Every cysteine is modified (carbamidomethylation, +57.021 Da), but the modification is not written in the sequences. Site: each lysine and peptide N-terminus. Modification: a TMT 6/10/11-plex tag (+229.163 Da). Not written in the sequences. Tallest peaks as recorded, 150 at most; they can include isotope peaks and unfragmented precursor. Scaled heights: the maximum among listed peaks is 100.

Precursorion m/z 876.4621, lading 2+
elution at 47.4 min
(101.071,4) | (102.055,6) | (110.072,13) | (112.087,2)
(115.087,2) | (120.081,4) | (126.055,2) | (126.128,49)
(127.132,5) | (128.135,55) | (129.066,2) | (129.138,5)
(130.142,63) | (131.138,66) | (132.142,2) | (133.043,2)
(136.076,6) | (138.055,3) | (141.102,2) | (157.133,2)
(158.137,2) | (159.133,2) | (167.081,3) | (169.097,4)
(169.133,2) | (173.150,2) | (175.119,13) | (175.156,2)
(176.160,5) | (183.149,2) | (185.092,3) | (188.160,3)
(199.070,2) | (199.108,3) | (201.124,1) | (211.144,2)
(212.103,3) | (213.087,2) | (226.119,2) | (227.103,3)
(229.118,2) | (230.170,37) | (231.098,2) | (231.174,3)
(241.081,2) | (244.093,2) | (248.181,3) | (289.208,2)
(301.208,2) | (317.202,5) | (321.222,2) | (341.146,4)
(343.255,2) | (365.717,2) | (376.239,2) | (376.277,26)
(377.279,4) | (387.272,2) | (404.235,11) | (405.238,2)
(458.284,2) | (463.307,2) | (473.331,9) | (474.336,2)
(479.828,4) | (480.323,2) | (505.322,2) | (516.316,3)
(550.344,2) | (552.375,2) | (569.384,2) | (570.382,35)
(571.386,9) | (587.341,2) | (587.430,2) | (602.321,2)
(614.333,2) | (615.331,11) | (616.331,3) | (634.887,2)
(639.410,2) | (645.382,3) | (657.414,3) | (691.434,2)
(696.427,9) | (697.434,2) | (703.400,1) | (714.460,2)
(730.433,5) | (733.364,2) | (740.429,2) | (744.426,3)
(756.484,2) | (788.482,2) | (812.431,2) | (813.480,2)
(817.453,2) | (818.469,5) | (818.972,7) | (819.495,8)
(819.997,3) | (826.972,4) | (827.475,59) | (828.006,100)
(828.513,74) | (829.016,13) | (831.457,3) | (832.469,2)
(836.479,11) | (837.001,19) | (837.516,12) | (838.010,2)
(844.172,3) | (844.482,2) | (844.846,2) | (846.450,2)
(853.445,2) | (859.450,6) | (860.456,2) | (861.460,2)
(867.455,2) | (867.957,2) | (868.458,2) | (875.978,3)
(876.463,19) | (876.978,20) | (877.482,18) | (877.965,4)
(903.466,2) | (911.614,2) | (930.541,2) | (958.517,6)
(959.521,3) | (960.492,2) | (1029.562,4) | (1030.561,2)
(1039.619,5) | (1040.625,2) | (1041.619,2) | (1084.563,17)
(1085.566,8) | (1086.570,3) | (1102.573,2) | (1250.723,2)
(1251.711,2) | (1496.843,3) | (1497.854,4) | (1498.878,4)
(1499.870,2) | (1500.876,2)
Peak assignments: 120.081: immonium F, 126.128: reporter ion, 127.132: reporter ion, 128.135: reporter ion, 129.138: reporter ion, 130.142: reporter ion, 131.138: reporter ion, 132.142: reporter ion iso1, 230.170: cleaved tag, 231.174: cleaved tag iso1, 289.208: a1, 317.202: b1, 376.239: a2, 376.277: y1, 377.279: y1 iso1, 404.235: b2, 405.238: b2 iso1, 473.331: y2, 474.336: y2 iso1, 552.375: y3-H2O, 570.382: y3, 571.386: y3 iso1, 615.331: b4, 616.331: b4 iso1, 696.427: y5-H3PO4, 697.434: y5-H3PO4 iso1, 827.475: p-H3PO4^2, 831.457: a6, 859.450: b6, 860.456: b6 iso1, 861.460: b6 iso2, 867.455: p-H2O^2, 867.957: p-H2O^2 iso1, 868.458: p-H2O^2 iso2, 876.463: p^2, 958.517: b7, 959.521: b7 iso1, 1039.619: y8-H3PO4, 1040.625: y8-H3PO4 iso1, 1084.563: b9-H3PO4, 1085.566: b9-H3PO4 iso1, 1086.570: b9-H3PO4 iso2
Peptide call: SSPNPFVGS[Phospho]PPK
Estimated confidence: near certain, 99%
Close rivals: n/a
Mods: phosphorylation on S9
Chemical formula: C71[13C]8H125N16[15N]2O24P
Theoretical neutral mass: 1750.9061 Da
Precursor mass error: +2.0 ppm
Share of listed intensity explained: 51%
Protein match: Disabled homolog 2 (Dab2, P98078)
Protein positions: 393-404
Protein's organism: Mus musculus
Residues the ladder does not order: P3-N4, P5-F6, G8-S9

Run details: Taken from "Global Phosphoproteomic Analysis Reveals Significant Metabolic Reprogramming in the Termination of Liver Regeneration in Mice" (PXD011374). In terms of species, the sample is from Mus musculus. Recorded for this sample: material: liver; extract: phosphopeptides (IMAC enrichment). Digestion protease: trypsin. Note that the data were acquired on Q Exactive Plus with HCD fragmentation.